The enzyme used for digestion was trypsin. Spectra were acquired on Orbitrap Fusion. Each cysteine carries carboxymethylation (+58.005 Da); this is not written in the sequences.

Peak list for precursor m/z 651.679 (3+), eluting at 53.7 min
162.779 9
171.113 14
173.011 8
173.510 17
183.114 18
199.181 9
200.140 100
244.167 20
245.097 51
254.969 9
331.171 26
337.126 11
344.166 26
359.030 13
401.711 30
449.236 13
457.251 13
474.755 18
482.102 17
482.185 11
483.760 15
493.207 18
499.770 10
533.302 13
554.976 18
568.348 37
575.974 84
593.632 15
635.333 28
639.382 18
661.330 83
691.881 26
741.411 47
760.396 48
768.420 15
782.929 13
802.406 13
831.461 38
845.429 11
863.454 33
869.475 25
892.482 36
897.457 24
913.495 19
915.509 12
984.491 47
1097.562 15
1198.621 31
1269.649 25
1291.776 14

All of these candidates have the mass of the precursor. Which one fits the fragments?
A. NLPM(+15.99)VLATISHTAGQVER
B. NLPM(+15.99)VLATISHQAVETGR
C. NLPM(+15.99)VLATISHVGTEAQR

Select C (NLPM(+15.99)VLATISHVGTEAQR).

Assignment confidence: 99%
Ion assignments:
y6	661.330
y6++	331.171
y7	760.396
y8	897.457
y8++	449.236
y9	984.491
y10	1097.562
y11	1198.621
y12	1269.649
y12++	635.333
y13++	691.881
y14++	741.411
y16++	863.454
y16+++	575.974
a2	200.140
internal-PM(+15.99)	245.097
internal-PM(+15.99)V	344.166
internal-LPM(+15.99)V	457.251